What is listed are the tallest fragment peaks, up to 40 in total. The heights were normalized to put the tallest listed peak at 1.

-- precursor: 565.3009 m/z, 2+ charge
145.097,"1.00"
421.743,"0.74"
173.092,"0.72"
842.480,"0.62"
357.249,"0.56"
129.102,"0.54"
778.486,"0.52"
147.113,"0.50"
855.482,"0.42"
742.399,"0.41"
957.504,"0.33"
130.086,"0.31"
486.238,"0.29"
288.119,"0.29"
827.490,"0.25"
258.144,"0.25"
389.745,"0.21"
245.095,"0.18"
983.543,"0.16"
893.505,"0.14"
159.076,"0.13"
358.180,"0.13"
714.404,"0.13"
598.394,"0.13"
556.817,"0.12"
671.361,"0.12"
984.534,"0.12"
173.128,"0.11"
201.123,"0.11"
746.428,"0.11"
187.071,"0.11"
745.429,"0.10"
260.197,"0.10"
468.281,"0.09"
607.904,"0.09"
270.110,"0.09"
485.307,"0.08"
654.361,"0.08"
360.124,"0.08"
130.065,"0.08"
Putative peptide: TADPM(+15.99)LQPLK
ID confidence: very strong
PTMs: oxidation on M5; Calculated mass: 1128.5849 Da; Precursor mass error: +2.1 ppm; Bonds covered: 8 of 9; Protein: Coatomer subunit epsilon (LOC113503389, A0A7E5WLW0)
Annotation: 129.102: y1-H2O, 130.086: y1-NH3, 145.097: a2, 147.113: y1, 159.076: int. AD-CO, 173.092: b2, 187.071: int. AD, 245.095: int. PM(+15.99), 260.197: y2, 270.110: b3-H2O, 288.119: b3, 357.249: y3, 358.180: int. PM(+15.99)L, 360.124: int. DPM(+15.99), 389.745: y7-CH4SO 2+, 421.743: y7 2+, 468.281: y4-NH3, 485.307: y4, 486.238: int. PM(+15.99)LQ, 598.394: y5, 745.429: y6, 778.486: y7-CH4SO, 842.480: y7, 893.505: y8-CH4SO, 957.504: y8

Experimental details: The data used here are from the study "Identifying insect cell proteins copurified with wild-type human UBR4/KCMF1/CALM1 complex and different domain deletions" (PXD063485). The analysed material came from Trichoplusia ni. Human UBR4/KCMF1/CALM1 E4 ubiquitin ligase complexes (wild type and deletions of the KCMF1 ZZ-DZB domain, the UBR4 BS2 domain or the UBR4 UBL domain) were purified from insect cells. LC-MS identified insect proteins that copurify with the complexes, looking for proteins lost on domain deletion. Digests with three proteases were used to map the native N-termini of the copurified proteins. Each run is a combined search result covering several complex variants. Sample conditions: strain: High Five cells; material: purified recombinant human UBR4/KCMF1/CALM1 complex with copurified insect proteins; extract: HisTrap affinity and size-exclusion purification. Enzyme: trypsin. MS2 spectra: HCD, acquired on Orbitrap Exploris 480.